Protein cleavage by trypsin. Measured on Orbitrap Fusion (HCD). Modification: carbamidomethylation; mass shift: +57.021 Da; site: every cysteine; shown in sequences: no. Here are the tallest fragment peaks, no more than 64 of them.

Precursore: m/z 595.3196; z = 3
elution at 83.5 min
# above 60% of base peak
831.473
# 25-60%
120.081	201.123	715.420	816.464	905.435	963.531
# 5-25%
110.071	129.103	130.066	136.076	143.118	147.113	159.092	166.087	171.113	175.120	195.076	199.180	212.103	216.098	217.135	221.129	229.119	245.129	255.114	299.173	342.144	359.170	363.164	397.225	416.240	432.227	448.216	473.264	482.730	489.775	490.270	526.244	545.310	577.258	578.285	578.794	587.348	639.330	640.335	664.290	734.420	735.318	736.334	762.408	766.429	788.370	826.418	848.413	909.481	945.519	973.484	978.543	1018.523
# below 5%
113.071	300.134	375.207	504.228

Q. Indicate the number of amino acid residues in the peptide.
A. Residue count: 17.

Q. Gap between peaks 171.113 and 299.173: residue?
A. Gap of 128.060 observed, consistent with residue mass 128.059 for glutamine (Q).

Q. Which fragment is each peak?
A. 175.120 = y1 +R; 448.216 = y4 +EGS; 577.258 = y5 +E; 664.290 = y6 +S; 848.413 = y8 +LA; 905.435 = y9 +G; 1018.523 = y10 +I; 171.113 = b2 +GL; 299.173 = b3 +Q; 766.429 = b7; 245.129 = y2-NH3; 216.098 = y4-NH3^2; 143.118 = a2; 397.225 = int. PLW; 159.092 = W immonium

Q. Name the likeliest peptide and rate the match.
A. GLQAPLWIGLASEEGSR (confidence 90%)

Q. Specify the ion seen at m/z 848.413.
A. The annotation at m/z 848.413 is y8, which stands for the last 8 residues (LASEEGSR), charge 1+.

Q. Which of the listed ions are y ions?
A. y1, y4, y5, y6, y8, y9 and y10.

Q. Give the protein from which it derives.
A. C-type mannose receptor 2 (Mrc2, Q4TU93), residues 1177 to 1193.

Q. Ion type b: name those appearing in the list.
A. b2, b3 and b7.